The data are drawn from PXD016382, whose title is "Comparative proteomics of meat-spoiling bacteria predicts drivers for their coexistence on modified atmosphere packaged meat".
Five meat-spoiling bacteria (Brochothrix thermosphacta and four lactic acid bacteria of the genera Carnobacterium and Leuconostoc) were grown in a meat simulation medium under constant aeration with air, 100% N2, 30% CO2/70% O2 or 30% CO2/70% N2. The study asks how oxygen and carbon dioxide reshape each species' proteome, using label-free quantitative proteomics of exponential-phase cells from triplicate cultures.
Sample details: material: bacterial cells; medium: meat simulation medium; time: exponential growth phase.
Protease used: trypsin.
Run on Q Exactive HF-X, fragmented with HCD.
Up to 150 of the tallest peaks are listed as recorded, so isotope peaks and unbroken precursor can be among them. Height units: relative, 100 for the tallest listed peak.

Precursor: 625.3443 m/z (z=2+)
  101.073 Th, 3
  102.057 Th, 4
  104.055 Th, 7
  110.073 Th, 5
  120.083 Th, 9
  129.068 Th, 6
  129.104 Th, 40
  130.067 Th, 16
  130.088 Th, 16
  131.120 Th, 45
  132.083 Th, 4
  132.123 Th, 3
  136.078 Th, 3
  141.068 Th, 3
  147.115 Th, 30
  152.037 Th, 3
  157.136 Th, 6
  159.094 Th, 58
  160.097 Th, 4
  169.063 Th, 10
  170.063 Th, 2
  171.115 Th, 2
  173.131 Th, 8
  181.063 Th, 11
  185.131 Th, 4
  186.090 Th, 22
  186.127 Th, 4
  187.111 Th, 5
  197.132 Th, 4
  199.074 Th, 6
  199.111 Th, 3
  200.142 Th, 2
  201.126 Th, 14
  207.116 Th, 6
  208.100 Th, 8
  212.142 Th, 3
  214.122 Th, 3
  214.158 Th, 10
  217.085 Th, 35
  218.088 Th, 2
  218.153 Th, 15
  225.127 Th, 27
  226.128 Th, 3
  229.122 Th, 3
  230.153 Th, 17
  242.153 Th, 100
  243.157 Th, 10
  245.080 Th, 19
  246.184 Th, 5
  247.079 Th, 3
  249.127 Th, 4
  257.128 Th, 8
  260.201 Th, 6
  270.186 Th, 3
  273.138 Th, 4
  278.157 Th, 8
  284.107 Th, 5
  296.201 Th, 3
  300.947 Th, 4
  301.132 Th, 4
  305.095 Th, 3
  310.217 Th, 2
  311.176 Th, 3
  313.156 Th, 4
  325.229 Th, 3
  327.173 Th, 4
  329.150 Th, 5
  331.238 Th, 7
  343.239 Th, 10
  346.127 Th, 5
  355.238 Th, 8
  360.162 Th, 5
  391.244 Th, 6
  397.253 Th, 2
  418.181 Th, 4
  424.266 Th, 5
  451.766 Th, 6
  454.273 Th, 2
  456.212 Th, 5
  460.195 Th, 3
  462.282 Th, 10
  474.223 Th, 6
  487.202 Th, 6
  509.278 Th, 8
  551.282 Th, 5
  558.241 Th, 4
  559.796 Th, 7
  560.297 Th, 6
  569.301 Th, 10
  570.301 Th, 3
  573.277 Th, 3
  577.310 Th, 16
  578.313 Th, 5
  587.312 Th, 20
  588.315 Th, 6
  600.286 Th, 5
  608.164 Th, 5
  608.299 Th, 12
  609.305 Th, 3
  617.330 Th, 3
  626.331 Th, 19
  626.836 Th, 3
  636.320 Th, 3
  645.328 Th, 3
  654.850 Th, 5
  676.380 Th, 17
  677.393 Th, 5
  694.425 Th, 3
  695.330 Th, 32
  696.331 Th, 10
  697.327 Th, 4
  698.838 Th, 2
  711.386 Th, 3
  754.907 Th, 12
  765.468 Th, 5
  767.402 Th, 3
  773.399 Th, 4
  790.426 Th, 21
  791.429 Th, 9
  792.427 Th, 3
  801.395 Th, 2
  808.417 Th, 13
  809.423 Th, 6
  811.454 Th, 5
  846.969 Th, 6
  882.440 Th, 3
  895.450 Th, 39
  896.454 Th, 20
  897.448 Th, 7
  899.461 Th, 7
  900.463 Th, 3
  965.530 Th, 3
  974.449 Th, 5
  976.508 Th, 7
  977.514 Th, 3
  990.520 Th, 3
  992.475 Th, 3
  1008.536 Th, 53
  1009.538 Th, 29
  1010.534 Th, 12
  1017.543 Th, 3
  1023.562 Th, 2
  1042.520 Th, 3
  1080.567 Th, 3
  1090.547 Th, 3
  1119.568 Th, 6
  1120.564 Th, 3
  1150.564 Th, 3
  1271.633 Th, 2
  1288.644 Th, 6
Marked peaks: 242.153 (b2), 1008.536 (y9), 129.104 (y1-H2O), 895.450 (y8), 695.330 (y6), 147.115 (y1), 1009.538 (y9 13C), 225.127 (b2-NH3), 896.454 (y8 13C), 130.088 (y1-NH3), 808.417 (y7), 1010.534 (y9 13C2), 608.299 (y5), 243.157 (b2 13C), 214.158 (a2), 696.331 (y6 13C), 355.238 (b3), 278.157 (y2), 559.796 (y10-H2O^2), 104.055 (immonium M), 391.244 (y3), 1119.568 (y10-NH3), 809.423 (y7 13C), 560.297 (y10-H2O^2 13C), 551.282 (y4), 424.266 (b4-H2O), 418.181 (internal ISGC[Carbamidomethyl]), 1120.564 (y10-NH3 13C), 305.095 (internal SGC[Carbamidomethyl]), 226.128 (b2-NH3 13C), 609.305 (y5 13C), 990.520 (y9-H2O), 101.073 (immonium Q)
Peptide: LQLSISGC[Carbamidomethyl]LMK (0.99)
Mods: carbamidomethylation on C8 | Formula: C53H96N14O16S2 | Cleavages seen: 9 of 10 | Protein's organism: Brochothrix thermosphacta
Probable second peptide in the scan: DETKIPTNWNVDMLAK, charge 3, m/z 625.66; its peaks: 218.153 (y2), 245.080 (b2), 331.238 (y3), 346.127 (b3), 462.282 (y4), 474.223 (b4), 577.310 (y5), 587.312 (b5), 676.380 (y6), 790.426 (y7), 899.461 (b8), 976.508 (y8), 1090.547 (y9)